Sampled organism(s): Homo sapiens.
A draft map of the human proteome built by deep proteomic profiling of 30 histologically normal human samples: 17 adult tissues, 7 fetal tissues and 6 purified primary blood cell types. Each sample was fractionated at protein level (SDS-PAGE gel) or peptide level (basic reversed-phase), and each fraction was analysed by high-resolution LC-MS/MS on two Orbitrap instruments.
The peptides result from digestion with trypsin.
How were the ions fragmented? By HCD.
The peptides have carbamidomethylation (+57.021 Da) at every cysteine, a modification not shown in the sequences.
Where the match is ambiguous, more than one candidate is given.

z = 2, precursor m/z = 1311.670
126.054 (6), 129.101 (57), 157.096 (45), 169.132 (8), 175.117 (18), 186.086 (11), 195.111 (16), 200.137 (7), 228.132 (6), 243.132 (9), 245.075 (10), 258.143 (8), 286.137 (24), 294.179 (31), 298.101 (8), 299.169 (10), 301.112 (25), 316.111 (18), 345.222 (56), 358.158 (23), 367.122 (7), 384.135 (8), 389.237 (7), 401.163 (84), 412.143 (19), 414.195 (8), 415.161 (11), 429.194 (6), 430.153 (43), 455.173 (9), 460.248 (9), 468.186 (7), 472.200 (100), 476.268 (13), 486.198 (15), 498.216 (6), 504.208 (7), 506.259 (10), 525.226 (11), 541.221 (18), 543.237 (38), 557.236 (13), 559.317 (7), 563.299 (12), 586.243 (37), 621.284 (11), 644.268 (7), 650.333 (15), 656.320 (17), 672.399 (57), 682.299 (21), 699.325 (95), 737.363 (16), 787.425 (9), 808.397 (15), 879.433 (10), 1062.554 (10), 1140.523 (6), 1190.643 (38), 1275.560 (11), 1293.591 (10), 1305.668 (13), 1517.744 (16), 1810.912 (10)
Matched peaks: 175.12 y1, 345.22 y3, 460.25 y4, 559.32 y5, 672.40 y6, 787.43 y7, 1062.55 y9, 1190.64 y10, 1305.67 y11, 1517.74 y13, 1810.91 y16, 157.10 b1, 286.14 b2, 401.16 b3, 472.20 b4, 586.24 b5, 699.33 b6, 682.30 b6-NH3, 129.10 a1, 258.14 a2, 186.09 int AN, 195.11 int PP, 200.14 int NL-CO, 228.13 int NL, 245.08 int ED, 294.18 int PPV, 298.10 int EDA-H2O, 299.17 int ANL, 301.11 int DAN, 316.11 int EDA, 414.20 int DANL, 430.15 int EDAN, 506.26 int PPVPD, 621.28 int PPVPDD
Assignment: [Carbamyl]-IEDANLIPPVPDDKFQDLVDAVR
Confidence: 99%
Mods: carbamylation on the N-terminus
Molecular formula: C116H184N30O39
Monoisotopic mass: 2621.3337 Da
Protein match: Thrombospondin-1 (THBS1, P07996)
Location: 61-83
Organism: Homo sapiens
Neutral mass: 2621.325 Da